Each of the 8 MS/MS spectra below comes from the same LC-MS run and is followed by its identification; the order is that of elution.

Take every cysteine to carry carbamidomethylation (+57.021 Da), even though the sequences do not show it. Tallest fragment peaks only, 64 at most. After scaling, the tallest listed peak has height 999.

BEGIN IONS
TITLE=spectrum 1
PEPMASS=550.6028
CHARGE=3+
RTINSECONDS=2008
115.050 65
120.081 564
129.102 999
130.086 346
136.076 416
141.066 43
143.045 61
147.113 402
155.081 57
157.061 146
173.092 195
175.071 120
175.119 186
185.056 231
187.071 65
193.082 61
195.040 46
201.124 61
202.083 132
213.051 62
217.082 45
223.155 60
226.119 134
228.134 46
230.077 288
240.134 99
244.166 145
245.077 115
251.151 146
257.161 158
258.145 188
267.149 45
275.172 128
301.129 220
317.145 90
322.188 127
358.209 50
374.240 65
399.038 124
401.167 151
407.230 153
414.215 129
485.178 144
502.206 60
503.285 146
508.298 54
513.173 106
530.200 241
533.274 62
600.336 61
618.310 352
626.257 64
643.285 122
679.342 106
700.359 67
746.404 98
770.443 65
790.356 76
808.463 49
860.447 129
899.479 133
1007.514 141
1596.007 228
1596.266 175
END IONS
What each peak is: y1 +K at 147.11, y2 +Q at 275.17, y3 +V at 374.24, y4 +E at 503.29, y5 +D at 618.31, y6 +K at 746.40, y7 +N at 860.45, y8 +F at 1007.51, b2 +DN at 230.08, b4 +YH at 530.20, b5 +L at 643.29, b6 +F at 790.36, y1-18 at 129.10, y1-17 at 130.09, y2-18 at 257.16, y2-17 at 258.15, b2-17 at 213.05, b4-17 at 513.17, b5-17 at 626.26, a2 at 202.08, a4 at 502.21, internal DE-28 at 217.08, internal HL-28 at 223.16, internal VQ at 228.13, internal DE at 245.08, internal HL at 251.15, internal YH at 301.13, internal YHL at 414.22, imm F at 120.08, imm Y at 136.08
Best hit: DNYHLFNKDEVQK [99%]
Modified residues: none | Elemental formula: C73H108N20O24 | Taxon: Schistosoma mansoni | Precursor neutral mass: 1648.787 Da | Order not fixed by the main ion series: D1-N2, Y3-H4
Apparently also in the isolation window: AEEGLEINPK [z=2] - y2 at 244.17, y3 at 358.21, y5 at 600.34, y7 at 770.44, y8 at 899.48

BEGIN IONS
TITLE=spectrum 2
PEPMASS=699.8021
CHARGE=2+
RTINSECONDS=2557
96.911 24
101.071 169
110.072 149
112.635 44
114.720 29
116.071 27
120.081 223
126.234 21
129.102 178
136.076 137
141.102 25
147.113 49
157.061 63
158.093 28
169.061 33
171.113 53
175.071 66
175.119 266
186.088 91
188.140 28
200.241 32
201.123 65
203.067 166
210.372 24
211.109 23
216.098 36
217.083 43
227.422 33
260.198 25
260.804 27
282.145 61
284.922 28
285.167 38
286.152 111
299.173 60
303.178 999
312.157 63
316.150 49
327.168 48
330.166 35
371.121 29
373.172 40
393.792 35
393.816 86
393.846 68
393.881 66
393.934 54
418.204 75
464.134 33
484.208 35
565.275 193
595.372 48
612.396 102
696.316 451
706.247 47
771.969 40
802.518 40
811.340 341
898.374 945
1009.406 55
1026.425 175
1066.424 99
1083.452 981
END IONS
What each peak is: y1 +R at 175.12, y2 +Q at 303.18, y3 +D at 418.20, y4 +F at 565.28, y5 +M at 696.32, y6 +D at 811.34, y7 +S at 898.37, y8 +Q at 1026.43, y9 +G at 1083.45, b2 +SD at 203.07, b3 +L at 316.15, b4 +G at 373.17, y1-17 at 158.09, y2-18 at 285.17, y2-17 at 286.15, y8-17 at 1009.41, y9-17 at 1066.42, b5-17 at 484.21, a2 at 175.07, internal LG at 171.11, internal GQ at 186.09, internal QS at 216.10, internal LGQ at 299.17, imm Q at 101.07, imm F at 120.08
Best hit: SDLGQSDMFDQR [99%]
Modified residues: none | Elemental formula: C56H87N17O23S | Taxon: Schistosoma mansoni | Precursor neutral mass: 1397.590 Da | Order not fixed by the main ion series: S1-D2

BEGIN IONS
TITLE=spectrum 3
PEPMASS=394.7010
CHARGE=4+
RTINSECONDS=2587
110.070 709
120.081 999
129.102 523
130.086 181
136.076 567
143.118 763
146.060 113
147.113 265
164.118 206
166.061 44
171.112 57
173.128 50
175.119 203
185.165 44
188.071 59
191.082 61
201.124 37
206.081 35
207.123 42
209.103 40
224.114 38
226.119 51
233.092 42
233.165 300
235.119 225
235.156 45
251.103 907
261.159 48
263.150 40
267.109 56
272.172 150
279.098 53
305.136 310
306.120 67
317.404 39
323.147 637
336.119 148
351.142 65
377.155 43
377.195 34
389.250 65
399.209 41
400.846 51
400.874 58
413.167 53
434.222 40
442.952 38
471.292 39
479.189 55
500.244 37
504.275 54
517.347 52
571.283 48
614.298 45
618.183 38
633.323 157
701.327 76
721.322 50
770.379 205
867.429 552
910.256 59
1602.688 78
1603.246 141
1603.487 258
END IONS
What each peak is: y1 +K at 147.11, y3 +NK at 389.25, y4 +D at 504.28, y5 +E at 633.32, y6 +H at 770.38, y7 +P at 867.43, y7^2 at 434.22, b2 +DY at 279.10, b3 +G at 336.12, y1-18 at 129.10, y1-17 at 130.09, a2 at 251.10, internal GL-28 at 143.12, internal GL at 171.11, internal PH-28 at 207.12, internal LF-28 at 233.17, internal PH at 235.12, internal LF at 261.16, internal HE at 267.11, internal PHED at 479.19, internal PHEDNK at 721.32, imm H at 110.07, imm F at 120.08, imm Y at 136.08
Best hit: DYGLFLPHEDNKK [99%]
Modified residues: none | Elemental formula: C72H106N18O22 | Precursor neutral mass: 1574.775 Da | Order not fixed by the main ion series: D1-Y2, L4-L6, N11-K12

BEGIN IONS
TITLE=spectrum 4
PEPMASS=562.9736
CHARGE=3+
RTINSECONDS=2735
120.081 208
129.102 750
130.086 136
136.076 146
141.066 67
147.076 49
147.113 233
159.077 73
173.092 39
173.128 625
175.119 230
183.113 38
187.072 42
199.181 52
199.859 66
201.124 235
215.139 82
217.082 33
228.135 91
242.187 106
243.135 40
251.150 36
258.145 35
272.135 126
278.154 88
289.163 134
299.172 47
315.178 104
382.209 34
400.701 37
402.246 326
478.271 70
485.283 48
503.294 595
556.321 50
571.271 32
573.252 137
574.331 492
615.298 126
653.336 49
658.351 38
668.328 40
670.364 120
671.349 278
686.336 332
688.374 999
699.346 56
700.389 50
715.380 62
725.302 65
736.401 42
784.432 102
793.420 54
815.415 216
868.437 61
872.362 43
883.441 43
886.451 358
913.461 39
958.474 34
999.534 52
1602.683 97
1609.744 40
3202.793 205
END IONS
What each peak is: y1 +R at 175.12, y2 +N at 289.16, y3 +I at 402.25, y4 +T at 503.29, y5 +A at 574.33, y6 +N at 688.37, b2 +SI at 201.12, b6 at 700.39, b7 +D at 815.42, b8 +A at 886.45, b9 +L at 999.53, y2-17 at 272.14, y4-18 at 485.28, y5-18 at 556.32, y6-18 at 670.36, y6-17 at 671.35, y7-17 at 784.43, b2-18 at 183.11, b8-18 at 868.44, a2 at 173.13, internal DA-28 at 159.08, internal AT at 173.09, internal DA at 187.07, internal TI at 215.14, internal LN at 228.14, internal LK at 242.19, internal KE at 258.15, internal ALN at 299.17
Best hit: SILKEEDALNATINR [99%]
Modified residues: none | Elemental formula: C71H123N21O26 | Taxon: Schistosoma mansoni | Precursor neutral mass: 1685.899 Da | Order not fixed by the main ion series: S1-I2, L3-E6

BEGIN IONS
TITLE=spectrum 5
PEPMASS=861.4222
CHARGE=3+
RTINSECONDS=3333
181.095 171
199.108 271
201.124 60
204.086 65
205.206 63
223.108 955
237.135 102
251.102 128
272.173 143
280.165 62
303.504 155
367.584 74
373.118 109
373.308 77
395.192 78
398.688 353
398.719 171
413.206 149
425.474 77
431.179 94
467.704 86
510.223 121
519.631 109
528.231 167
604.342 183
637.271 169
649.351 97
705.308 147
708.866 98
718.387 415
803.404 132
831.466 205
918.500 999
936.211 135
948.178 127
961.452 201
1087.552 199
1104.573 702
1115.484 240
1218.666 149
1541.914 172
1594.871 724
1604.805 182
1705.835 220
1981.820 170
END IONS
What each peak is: y5 at 604.34, y6 +N at 718.39, y7 +L at 831.47, y8 +S at 918.50, y9 +W at 1104.57, y14 at 1604.81, y15 +T at 1705.84, b2 +SY at 251.10, y9-17 at 1087.55, a2 at 223.11, internal PT at 199.11, internal TV at 201.12, internal PTVD at 413.21, internal TVDD at 431.18, internal PTVDD at 528.23
Best hit: SYPTVDDVTNTGDIWSLNSQNKK [90%]
Modified residues: none | Elemental formula: C111H172N30O41 | Taxon: Schistosoma mansoni | Precursor neutral mass: 2581.245 Da | Order not fixed by the main ion series: S1-Y2, P3-V8, N10-I14, S19-K23

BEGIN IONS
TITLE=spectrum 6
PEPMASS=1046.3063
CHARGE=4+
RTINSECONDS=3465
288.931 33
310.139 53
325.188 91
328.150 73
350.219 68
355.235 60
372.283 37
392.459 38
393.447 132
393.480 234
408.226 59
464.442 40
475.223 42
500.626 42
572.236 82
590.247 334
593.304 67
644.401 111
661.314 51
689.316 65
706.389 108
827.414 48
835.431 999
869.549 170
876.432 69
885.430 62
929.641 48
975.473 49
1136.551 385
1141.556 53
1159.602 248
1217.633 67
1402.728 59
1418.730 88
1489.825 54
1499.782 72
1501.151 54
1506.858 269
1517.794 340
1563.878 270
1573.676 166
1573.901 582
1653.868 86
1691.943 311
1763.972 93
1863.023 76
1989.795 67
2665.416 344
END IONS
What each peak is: y6 at 644.40, y8 +PK at 869.55, y14 at 1506.86, y15 +G at 1563.88, y17 +GA at 1691.94, y26 at 2665.42, b3 +IHV at 350.22, b5 +EN at 593.30, b6 +L at 706.39, b7 +E at 835.43, b10 +PNI at 1159.60, b13 +TTG at 1418.73, b14 +V at 1517.79, y14-17 at 1489.83, b14-18 at 1499.78, internal PTE-18 at 310.14, internal PNI at 325.19, internal PTE at 328.15, internal PTEFD at 590.25, internal PTEFDV at 689.32
Best hit: IHVENLEPNITTGVPTEFDVITAGAGPPNNSKPKPTVTVK [90%]
Modified residues: none | Elemental formula: C186H301N49O60 | Precursor neutral mass: 4181.196 Da | Order not fixed by the main ion series: I1-V3, E4-N5, P8-I10, T11-G13, P15-A23, G24-A25, P27-K32, P33-K34, P35-K40

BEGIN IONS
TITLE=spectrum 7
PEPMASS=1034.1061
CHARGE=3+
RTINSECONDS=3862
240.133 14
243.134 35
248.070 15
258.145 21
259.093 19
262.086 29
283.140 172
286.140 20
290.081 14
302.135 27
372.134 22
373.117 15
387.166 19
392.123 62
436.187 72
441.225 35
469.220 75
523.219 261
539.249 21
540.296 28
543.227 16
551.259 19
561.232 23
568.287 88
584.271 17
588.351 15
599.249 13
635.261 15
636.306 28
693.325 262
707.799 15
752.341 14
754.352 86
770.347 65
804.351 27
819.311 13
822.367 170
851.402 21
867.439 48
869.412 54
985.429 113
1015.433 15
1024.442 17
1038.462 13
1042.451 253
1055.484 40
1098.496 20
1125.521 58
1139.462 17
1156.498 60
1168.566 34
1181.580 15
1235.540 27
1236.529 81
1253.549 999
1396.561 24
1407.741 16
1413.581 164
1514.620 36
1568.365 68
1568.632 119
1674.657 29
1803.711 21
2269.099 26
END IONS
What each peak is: y3 +CEK at 436.19, y4 +S at 523.22, y5 +L at 636.31, y6 +G at 693.33, y7 +E at 822.37, y8 +Y at 985.43, y9 +G at 1042.45, y10 +N at 1156.50, y11 +P at 1253.55, y12 +C at 1413.58, y13 +T at 1514.62, y14 +C at 1674.66, y15 +E at 1803.71, b3 +SDV at 302.14, b6 +PGQ at 584.27, b7 +W at 770.35, b8 +V at 869.41, b10 +GE at 1055.48, b11 +I at 1168.57, y2-18 at 258.15, y7-18 at 804.35, y9-18 at 1024.44, y10-17 at 1139.46, y11-18 at 1235.54, y11-17 at 1236.53, y12-17 at 1396.56, b7-18 at 752.34, b8-18 at 851.40, b10-17 at 1038.46, internal EI at 243.13, internal SC at 248.07, internal EE at 259.09, internal CT at 262.09, internal PGQ at 283.14, internal VGE at 286.14, internal EC at 290.08, internal CPN at 372.13, internal PGQW at 469.22, internal PNGYE at 561.23, internal PGQWV at 568.29
Best hit: SDVPGQWVGEIEECTCPNGYEGLSCEK [99%]
Modified residues: only the fixed ones | Elemental formula: C129H194N34O49S3 | Precursor neutral mass: 3099.296 Da | Order not fixed by the main ion series: S1-V3, P4-Q6, G9-E10, C25-K27

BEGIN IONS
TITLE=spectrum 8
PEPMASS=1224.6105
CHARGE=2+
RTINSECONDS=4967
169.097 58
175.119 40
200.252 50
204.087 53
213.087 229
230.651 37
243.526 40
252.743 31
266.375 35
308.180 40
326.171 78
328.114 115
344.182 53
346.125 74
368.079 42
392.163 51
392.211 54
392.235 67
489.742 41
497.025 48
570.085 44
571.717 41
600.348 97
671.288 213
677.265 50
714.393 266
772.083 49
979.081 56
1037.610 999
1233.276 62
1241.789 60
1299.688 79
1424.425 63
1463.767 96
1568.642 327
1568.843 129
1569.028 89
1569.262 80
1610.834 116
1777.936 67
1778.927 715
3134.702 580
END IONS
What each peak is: y1 +R at 175.12, y5 at 600.35, y6 +N at 714.39, y9 +PLI at 1037.61, y11 +FD at 1299.69, y15 at 1777.94, b3 +TED at 346.13, b6 +PDL at 671.29, b2-18 at 213.09, b3-18 at 328.11, internal PDL at 326.17
Best hit: TEDPDLPAFYFDPLINPISQR [90%]
Modified residues: none | Elemental formula: C113H166N26O35 | Taxon: Schistosoma mansoni | Precursor neutral mass: 2447.206 Da | Order not fixed by the main ion series: T1-D3, P4-L6, P7-Y10, F11-D12, P13-I15, P17-Q20

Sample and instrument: The sample comes from Schistosoma mansoni. The digesting enzyme was trypsin.